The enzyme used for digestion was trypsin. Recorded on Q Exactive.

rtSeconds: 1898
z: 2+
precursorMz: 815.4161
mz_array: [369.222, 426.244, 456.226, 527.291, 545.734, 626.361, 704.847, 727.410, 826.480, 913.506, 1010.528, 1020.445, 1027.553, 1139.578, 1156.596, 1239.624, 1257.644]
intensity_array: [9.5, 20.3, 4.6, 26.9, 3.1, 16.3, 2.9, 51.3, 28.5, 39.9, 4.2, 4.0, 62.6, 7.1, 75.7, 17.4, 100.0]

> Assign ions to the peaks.
1257.644 [y12]; 1156.596 [y11]; 1027.553 [y10]; 727.410 [y7]; 913.506 [y9]; 826.480 [y8]; 527.291 [y5]; 426.244 [y4]; 1239.624 [y12-H2O]; 626.361 [y6]; 369.222 [y3]; 1139.578 [y11-NH3]; 456.226 [b4-H2O]; 1010.528 [y10-NH3]

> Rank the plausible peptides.
VSWTENSVTVTGPPR (confidence 0.99)

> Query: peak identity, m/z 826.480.
Ion y8 is the peak at m/z 826.480: the last 8 residues (VTVTGPPR), charge 1+.

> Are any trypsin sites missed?
None.

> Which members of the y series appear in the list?
y3, y4, y5, y6, y7, y8, y9, y10, y11 and y12.